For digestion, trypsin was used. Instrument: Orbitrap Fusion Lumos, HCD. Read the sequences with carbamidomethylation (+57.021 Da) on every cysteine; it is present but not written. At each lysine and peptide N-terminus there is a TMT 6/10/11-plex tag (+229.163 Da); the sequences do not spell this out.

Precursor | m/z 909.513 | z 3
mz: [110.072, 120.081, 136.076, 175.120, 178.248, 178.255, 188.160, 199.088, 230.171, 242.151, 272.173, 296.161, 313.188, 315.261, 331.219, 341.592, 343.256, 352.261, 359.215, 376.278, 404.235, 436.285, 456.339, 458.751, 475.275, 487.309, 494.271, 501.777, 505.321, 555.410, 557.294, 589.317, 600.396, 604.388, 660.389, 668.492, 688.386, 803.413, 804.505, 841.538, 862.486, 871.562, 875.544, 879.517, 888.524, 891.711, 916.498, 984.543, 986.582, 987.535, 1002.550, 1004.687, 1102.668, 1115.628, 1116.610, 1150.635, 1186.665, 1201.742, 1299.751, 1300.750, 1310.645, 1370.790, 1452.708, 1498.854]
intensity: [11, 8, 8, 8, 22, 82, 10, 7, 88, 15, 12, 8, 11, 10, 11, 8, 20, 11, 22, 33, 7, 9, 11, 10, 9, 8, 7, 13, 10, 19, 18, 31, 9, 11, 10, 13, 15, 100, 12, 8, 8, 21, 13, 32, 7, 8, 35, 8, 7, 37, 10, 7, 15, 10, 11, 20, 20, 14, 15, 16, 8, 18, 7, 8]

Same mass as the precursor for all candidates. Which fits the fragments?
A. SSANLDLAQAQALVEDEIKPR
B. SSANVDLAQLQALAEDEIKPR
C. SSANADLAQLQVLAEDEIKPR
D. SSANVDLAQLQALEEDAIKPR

The answer is B.

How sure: 99%
What each peak is: {"b6": 803.413, "tag ion": 230.171, "b8": 987.535, "b7": 916.498, "b4": 589.317, "y5": 871.562, "y8": 1186.665, "y10": 1370.790, "y9 isotope": 1300.750, "y9": 1299.751, "b5": 688.386, "y2": 272.173, "internal LAQ": 313.188, "a5": 660.389, "y7": 1115.628, "internal EIK": 600.396, "b3": 475.275, "y5(2+)": 436.285, "y11": 1498.854, "y1": 175.120, "y6": 986.582, "b2": 404.235}